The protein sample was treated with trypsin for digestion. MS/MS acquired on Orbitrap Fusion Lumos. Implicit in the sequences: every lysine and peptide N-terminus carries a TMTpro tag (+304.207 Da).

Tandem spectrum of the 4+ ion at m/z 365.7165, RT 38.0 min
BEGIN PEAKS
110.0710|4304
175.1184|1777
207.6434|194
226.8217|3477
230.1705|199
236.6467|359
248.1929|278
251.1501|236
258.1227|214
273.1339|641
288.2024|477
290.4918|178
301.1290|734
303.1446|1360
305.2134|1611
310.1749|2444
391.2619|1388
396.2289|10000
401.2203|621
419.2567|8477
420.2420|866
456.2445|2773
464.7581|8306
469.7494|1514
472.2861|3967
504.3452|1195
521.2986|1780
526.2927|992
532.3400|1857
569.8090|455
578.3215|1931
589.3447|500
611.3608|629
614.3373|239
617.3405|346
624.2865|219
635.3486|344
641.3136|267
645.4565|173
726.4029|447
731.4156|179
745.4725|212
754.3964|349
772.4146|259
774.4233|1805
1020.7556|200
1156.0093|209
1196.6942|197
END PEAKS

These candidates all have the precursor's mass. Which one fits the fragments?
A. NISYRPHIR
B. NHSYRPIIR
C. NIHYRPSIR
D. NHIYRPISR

Chosen: C (NIHYRPSIR). How many b and y ions does each candidate match? 7 for A, 4 for B, 10 for C and 6 for D.

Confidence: 99%
Assigned peaks: 110.07 = imm H; 175.12 = y1; 236.65 = y4++; 251.15 = int IH; 273.13 = int HY-CO; 288.20 = y2; 301.13 = int HY; 305.21 = cleaved tag; 310.17 = y7+++; 391.26 = a1; 396.23 = y6++; 419.26 = b1; 456.24 = y7-NH3++; 464.76 = y7++; 472.29 = y4; 504.35 = a2; 521.30 = y8++; 532.34 = b2; 611.36 = y5-NH3; 774.42 = y6-NH3